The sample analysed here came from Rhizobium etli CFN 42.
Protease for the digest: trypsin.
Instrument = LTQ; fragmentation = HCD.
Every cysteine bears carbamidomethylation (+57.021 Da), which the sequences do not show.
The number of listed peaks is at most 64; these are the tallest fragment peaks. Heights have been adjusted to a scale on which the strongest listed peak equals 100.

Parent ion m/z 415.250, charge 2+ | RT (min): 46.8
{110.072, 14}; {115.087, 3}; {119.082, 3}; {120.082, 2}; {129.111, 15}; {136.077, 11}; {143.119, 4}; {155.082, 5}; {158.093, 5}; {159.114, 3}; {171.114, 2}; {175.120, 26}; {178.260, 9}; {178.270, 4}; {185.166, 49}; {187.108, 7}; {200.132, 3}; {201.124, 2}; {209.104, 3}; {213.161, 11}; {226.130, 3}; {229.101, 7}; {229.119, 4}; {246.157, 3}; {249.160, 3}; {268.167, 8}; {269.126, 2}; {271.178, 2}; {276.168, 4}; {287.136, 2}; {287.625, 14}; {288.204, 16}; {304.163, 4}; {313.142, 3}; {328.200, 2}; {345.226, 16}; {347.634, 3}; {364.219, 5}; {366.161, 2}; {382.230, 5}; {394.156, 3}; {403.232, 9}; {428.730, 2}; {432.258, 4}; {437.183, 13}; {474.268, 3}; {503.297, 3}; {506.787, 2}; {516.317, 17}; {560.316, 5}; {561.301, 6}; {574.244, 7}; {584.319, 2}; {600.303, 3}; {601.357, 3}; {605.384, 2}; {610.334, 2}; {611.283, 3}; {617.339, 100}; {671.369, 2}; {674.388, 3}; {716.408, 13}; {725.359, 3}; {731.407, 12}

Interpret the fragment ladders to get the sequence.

Precursor neutral mass is 828.485 Da (m/z 415.250, charge state 2+).

In the y series, reading runs from the C-terminus and begins at water plus a proton (19.018):
y1 175.120: +156.102 = R
y2 288.204: +113.084 = L/I
y3 345.226: +57.022 = G
y4 432.258: +87.032 = S
y5 503.297: +71.039 = A
y6 560.316: +57.019 = G
y7 617.339: +57.023 = G
y8 716.408: +99.069 = V
Whole peptide (MH+) minus the last y ion: 113.08 = L/I

So the match is LVGGASGLR, and its mass works out to 828.482 Da. Note that the steps do not separate L from I.

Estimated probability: 99%
Peak assignments:
143.12	int. GL-CO
158.09	y_1-NH3
171.11	int. GL
175.12	y_1
185.17	a_2
213.16	b_2
271.18	y_2-NH3
288.20	y_2
328.20	y_3-NH3
345.23	y_3
432.26	y_4
503.30	y_5
560.32	y_6
617.34	y_7
716.41	y_8